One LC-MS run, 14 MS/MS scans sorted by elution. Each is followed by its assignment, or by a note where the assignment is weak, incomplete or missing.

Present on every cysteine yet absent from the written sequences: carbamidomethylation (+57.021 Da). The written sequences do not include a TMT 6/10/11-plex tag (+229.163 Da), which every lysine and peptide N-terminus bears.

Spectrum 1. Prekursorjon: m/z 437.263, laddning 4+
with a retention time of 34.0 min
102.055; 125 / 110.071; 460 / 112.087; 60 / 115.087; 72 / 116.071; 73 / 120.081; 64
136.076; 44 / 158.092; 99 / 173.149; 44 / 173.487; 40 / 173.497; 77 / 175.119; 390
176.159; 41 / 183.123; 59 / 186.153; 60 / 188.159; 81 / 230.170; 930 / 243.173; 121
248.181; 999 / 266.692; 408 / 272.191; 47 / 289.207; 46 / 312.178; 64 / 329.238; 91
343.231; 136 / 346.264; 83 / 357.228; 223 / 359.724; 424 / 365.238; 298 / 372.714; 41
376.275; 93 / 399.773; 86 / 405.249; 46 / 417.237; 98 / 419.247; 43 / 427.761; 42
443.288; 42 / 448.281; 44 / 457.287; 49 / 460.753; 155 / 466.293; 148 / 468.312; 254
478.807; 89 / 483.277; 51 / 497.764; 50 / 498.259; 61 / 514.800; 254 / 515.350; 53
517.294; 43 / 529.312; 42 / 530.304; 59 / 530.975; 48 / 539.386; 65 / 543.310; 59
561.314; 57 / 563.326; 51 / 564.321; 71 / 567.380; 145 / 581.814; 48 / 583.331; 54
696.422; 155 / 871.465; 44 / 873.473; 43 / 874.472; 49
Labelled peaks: -
Top hit: not identified

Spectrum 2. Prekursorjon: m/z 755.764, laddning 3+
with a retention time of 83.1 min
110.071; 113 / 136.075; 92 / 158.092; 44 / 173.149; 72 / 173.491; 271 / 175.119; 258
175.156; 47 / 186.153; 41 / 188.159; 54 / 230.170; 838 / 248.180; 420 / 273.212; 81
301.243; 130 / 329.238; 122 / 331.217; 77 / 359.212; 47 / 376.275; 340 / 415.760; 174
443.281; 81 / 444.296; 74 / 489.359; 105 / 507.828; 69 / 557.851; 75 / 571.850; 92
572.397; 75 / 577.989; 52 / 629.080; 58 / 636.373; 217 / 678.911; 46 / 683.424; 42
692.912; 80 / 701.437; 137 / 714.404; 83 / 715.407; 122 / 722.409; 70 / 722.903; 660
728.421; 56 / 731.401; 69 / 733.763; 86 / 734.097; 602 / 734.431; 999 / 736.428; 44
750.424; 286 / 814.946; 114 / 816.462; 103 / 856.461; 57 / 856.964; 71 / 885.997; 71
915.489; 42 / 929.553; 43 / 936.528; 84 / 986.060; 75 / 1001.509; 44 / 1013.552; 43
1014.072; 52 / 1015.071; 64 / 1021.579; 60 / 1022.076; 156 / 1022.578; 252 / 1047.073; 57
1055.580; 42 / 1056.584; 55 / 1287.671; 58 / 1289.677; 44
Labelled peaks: -
Top hit: no confident match

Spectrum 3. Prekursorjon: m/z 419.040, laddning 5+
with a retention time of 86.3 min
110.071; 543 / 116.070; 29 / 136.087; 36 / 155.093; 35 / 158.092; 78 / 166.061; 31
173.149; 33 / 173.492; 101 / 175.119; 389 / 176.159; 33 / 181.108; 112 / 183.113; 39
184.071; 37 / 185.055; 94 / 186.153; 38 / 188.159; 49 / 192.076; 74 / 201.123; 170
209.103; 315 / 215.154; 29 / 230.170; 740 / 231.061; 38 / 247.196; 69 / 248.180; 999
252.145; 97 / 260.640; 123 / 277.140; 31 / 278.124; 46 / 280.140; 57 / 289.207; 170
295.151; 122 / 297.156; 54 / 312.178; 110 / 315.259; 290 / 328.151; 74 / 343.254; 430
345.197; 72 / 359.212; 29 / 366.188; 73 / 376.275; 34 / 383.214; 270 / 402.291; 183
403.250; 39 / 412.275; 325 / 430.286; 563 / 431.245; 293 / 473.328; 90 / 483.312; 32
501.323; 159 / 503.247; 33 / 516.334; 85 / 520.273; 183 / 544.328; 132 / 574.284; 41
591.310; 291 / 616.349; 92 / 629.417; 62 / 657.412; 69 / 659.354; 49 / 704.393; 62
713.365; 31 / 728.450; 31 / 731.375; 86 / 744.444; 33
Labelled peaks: y1 = 175.12 | y3 = 430.29 | b1 = 343.25 | b3 = 544.33 | b5 = 744.44 | y1-NH3 = 158.09 | y3-H2O = 412.28 | a1 = 315.26 | a3 = 516.33 | tag ion = 230.17
Top hit: LNSVTDPTGFLRMVRR (0.30)

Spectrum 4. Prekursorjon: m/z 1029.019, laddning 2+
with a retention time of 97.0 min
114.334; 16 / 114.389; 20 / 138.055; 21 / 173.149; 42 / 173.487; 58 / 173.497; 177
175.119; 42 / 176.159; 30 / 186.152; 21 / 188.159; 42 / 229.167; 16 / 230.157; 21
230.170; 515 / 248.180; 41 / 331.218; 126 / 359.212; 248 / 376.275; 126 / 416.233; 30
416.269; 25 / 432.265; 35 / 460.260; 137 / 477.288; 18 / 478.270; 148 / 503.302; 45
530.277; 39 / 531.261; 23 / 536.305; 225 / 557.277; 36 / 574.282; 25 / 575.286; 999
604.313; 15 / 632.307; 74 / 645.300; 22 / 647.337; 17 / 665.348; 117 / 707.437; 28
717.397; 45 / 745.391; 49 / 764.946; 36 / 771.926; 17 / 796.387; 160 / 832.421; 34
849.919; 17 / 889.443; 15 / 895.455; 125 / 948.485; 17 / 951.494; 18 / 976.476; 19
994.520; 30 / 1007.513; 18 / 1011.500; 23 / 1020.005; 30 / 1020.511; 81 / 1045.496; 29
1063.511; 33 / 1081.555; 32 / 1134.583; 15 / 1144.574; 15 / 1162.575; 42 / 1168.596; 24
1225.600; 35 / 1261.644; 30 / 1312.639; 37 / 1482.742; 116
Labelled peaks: -
Top hit: no peptide assigned

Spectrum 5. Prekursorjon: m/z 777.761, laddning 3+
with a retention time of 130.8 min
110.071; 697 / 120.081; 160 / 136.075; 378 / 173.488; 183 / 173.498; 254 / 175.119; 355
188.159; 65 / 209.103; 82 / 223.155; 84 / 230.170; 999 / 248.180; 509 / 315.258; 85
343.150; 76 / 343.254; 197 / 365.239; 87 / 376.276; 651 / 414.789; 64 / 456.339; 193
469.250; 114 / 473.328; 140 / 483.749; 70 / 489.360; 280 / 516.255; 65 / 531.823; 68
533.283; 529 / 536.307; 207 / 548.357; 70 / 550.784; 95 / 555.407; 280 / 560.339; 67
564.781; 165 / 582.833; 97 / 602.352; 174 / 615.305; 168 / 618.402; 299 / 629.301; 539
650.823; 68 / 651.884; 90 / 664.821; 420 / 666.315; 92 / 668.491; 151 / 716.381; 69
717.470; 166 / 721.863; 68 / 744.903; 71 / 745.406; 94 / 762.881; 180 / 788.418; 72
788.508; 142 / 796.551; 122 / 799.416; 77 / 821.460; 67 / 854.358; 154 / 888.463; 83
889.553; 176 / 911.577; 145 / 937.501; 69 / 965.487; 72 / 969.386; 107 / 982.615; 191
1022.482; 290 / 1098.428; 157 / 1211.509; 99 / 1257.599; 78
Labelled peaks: -
Top hit: not identified
Seems to contain ions of: RTEEGYYEAITAVELK, charge 3, m/z 777.43; its peaks: y1 = 376.28 | y2 = 489.36 | y3 = 618.40 | y4 = 717.47 | b4 = 745.41 | y5 = 788.51 | y6 = 889.55 | b6 = 965.49 | b8 = 1257.60

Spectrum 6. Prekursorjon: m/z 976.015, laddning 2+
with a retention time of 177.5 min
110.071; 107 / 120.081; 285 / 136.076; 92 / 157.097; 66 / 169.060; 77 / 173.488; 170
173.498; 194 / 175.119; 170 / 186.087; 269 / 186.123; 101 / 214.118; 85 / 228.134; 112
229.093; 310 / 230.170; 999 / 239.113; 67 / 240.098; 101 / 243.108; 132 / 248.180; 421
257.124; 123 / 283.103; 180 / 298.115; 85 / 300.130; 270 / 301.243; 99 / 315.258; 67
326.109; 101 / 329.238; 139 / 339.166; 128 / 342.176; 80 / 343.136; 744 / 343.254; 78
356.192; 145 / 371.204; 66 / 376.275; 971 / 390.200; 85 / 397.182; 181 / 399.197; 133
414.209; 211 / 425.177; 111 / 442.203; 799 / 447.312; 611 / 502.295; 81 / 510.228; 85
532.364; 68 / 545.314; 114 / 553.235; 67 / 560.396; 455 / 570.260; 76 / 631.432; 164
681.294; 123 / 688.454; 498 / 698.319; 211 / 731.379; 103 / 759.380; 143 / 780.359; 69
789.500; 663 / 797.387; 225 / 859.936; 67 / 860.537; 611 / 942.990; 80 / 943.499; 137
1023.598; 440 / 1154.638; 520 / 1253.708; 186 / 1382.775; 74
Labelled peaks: -
Top hit: no peptide assigned

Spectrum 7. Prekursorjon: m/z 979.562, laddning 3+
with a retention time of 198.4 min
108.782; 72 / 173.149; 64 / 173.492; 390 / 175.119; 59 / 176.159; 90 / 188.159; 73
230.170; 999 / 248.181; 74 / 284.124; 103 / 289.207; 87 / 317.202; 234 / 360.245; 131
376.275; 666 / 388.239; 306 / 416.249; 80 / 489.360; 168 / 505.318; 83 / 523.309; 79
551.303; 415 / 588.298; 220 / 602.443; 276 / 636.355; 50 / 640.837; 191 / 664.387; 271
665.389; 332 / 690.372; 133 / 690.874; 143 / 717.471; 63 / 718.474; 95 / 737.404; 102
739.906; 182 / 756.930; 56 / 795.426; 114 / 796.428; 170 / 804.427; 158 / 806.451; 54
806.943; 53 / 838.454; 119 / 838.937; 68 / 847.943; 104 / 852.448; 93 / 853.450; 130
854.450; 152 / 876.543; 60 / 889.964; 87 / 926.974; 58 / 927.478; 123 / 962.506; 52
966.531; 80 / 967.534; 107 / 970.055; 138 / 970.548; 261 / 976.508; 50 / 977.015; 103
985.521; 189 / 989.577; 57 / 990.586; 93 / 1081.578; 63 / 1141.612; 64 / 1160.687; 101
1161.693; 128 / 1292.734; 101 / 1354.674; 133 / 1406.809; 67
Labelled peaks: -
Top hit: no confident match

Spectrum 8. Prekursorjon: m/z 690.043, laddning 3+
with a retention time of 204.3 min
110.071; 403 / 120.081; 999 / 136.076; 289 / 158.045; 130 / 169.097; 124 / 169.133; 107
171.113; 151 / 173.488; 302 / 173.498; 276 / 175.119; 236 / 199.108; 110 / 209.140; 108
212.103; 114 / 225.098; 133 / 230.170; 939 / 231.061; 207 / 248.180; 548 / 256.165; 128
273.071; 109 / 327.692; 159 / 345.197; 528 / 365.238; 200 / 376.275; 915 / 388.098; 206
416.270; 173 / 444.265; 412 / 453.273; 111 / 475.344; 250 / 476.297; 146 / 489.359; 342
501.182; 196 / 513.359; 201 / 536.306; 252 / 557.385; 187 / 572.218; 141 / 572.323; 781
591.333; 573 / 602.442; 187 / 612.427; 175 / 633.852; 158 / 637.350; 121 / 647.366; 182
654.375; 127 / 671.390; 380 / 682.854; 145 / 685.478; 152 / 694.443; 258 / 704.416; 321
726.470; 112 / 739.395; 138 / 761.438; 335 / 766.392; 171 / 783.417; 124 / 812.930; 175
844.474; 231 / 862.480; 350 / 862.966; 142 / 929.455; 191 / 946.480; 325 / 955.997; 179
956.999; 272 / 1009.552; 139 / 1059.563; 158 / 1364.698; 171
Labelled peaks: -
Top hit: no reliable match

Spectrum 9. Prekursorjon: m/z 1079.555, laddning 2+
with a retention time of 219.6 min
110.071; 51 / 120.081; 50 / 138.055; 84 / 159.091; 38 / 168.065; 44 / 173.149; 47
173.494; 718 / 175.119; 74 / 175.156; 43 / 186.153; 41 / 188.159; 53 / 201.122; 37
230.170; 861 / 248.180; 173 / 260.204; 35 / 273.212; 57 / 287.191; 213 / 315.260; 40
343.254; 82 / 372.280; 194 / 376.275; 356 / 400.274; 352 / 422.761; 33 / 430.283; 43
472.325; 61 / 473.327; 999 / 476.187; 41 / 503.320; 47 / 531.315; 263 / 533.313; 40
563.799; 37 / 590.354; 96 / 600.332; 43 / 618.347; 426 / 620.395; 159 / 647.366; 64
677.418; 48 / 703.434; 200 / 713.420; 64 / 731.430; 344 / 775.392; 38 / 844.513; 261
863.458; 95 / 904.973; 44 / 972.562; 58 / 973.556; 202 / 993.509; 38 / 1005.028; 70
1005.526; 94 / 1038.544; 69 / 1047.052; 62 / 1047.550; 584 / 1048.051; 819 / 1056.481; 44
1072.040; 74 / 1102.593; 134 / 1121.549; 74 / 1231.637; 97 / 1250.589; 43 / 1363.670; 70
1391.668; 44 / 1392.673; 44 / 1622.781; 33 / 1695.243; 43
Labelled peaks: -
Top hit: no confident match

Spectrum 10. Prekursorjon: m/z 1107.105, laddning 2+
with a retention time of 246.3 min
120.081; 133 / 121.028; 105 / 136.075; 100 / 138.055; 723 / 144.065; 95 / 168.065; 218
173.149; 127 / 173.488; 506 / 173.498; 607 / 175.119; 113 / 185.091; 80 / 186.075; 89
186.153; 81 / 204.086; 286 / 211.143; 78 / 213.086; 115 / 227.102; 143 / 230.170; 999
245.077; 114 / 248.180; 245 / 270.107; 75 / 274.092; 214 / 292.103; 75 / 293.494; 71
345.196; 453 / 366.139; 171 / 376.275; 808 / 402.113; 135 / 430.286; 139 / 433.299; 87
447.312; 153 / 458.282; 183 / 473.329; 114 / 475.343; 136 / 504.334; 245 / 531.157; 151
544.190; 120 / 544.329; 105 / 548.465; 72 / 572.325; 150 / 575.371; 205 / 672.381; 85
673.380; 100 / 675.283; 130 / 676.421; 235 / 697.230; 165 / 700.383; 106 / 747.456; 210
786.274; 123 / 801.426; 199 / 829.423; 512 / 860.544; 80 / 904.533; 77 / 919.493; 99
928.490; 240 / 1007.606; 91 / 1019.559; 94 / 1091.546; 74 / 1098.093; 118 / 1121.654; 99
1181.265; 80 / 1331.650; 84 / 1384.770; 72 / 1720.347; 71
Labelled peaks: -
Top hit: unknown
Seems to contain ions of: DINQEVYNFLATAGAK, charge 2, m/z 1106.61; its peaks: y1 = 376.28 | y2 = 447.31 | b2 = 458.28 | y3 = 504.33 | b3 = 572.33 | y4 = 575.37 | y5 = 676.42 | b4 = 700.38 | y6 = 747.46 | b5 = 829.42 | y7 = 860.54 | b6 = 928.49 | y8 = 1007.61 | y9 = 1121.65

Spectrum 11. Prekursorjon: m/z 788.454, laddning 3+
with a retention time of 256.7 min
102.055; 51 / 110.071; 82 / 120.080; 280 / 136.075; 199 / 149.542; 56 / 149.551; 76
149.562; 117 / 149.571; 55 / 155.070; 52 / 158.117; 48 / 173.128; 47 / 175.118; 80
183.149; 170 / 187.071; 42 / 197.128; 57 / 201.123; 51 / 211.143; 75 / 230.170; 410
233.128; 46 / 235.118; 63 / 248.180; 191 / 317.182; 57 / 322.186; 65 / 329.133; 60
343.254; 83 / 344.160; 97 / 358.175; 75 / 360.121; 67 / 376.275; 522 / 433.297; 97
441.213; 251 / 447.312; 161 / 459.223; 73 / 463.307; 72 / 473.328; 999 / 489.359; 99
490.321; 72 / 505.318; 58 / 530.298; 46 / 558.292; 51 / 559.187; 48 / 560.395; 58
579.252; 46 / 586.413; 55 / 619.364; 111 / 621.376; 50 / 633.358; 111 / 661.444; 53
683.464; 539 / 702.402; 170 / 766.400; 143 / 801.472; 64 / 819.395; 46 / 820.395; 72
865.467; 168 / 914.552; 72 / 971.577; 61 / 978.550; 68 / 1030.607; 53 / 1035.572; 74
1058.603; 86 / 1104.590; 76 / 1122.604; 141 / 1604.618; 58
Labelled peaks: -
Top hit: not identified
Seems to contain ions of: LFEM(ox)VLGSPPYTVPLPK, charge 3, m/z 788.12; its peaks: y1 = 376.28 | y2 = 473.33 | b2 = 490.32 | y3 = 586.41 | b3 = 619.36 | y4 = 683.46 | b4 = 766.40 | b5 = 865.47 | b6 = 978.55 | b7 = 1035.57 | b8 = 1122.60

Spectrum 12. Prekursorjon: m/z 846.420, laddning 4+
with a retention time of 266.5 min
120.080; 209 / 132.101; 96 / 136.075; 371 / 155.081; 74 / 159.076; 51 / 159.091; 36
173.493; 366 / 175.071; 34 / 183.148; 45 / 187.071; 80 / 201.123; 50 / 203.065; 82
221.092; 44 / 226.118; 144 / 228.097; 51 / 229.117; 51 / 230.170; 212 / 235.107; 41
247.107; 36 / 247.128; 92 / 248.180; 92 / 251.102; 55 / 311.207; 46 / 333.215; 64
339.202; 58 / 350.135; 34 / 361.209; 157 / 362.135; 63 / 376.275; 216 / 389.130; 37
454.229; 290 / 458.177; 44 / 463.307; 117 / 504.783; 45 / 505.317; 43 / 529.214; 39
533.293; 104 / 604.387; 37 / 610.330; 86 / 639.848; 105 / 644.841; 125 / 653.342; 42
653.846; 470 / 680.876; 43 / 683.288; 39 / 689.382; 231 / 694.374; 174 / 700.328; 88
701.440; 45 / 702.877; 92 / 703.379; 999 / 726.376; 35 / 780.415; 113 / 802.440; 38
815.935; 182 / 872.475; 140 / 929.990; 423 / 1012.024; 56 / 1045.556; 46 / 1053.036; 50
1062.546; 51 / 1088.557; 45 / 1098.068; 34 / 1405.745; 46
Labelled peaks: -
Top hit: unassigned

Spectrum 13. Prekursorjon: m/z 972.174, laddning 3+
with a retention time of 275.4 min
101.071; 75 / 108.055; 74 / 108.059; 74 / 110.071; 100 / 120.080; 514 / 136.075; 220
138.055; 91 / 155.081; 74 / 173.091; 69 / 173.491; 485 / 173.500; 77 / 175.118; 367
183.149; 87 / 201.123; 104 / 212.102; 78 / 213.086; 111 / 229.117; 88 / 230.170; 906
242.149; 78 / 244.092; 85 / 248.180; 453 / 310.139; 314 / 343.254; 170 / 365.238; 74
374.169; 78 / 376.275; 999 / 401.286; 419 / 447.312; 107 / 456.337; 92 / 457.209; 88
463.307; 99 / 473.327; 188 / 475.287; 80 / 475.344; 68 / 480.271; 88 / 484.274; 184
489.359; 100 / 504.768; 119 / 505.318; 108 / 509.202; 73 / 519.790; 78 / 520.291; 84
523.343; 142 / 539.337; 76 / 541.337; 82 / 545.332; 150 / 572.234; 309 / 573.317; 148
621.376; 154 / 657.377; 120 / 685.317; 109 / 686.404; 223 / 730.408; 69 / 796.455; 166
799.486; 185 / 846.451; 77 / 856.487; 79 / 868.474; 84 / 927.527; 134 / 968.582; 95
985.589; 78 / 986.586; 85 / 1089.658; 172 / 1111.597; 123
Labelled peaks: -
Top hit: no confident match

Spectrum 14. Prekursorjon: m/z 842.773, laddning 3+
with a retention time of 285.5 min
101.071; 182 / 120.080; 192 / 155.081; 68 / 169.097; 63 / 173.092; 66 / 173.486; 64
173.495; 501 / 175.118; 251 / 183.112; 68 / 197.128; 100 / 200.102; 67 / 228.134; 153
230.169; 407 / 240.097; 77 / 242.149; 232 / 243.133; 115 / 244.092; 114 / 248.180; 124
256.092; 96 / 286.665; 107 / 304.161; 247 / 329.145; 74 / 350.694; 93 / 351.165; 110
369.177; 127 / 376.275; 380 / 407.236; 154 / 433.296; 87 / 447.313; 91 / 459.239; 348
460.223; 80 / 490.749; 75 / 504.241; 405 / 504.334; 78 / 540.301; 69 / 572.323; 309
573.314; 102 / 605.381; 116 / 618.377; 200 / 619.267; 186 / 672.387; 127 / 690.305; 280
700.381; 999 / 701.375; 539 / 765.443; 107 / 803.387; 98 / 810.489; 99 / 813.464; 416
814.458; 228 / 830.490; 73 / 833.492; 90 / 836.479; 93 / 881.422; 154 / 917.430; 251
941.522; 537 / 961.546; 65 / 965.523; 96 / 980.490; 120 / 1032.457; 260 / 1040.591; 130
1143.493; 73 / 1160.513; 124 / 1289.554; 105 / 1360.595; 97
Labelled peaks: -
Top hit: no reliable match
Seems to contain ions of: NDLQLQVQAEQDNLADAEER, charge 3, m/z 843.42; its peaks: y1 = 175.12 | y2 = 304.16 | b2 = 459.24 | y4 = 504.24 | b3 = 572.32 | y5 = 619.27 | y6 = 690.31 | b4 = 700.38 | y7 = 803.39 | b5 = 813.46 | y8 = 917.43 | b6 = 941.52 | y9 = 1032.46 | b7 = 1040.59 | y10 = 1160.51 | y11 = 1289.55 | y12 = 1360.60

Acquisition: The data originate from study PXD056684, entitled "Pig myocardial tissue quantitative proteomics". The material is from Sus scrofa domesticus. Conditions of this sample: strain: Large White; material: myocardial tissue. Enzyme: trypsin. MS2 spectra: HCD, acquired on Orbitrap Fusion.